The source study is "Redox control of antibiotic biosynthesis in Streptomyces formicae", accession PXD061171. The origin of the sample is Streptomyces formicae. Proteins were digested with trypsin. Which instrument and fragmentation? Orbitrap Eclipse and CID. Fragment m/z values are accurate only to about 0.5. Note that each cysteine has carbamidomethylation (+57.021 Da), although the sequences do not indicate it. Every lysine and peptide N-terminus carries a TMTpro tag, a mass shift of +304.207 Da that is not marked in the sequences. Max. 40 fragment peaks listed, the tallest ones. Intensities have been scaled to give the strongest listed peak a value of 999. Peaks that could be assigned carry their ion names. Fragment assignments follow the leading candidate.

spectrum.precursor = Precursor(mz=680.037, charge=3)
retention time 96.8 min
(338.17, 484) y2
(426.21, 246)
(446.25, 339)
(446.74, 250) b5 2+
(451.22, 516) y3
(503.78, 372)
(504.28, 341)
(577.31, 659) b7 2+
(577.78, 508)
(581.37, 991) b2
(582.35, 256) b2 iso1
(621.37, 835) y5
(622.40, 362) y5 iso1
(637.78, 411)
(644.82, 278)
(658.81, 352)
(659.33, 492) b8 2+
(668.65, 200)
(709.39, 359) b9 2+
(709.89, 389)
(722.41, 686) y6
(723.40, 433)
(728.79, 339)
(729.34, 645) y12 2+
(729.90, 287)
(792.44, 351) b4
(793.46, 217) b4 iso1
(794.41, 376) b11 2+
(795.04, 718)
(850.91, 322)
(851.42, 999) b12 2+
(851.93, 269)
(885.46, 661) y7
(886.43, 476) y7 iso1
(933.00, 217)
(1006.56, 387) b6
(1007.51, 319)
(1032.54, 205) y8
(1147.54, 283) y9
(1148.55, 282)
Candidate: LYPNVDFYTGLIYR [secure, 99%]
Modifications: only the fixed ones
Calculated mass: 2037.0896 Da
Matched intensity: 61%
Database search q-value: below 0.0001
Precursor neutral mass: 2037.089 Da
Residues the ladder does not order: L1-Y2, P3-N4, G10-L11, Y13-R14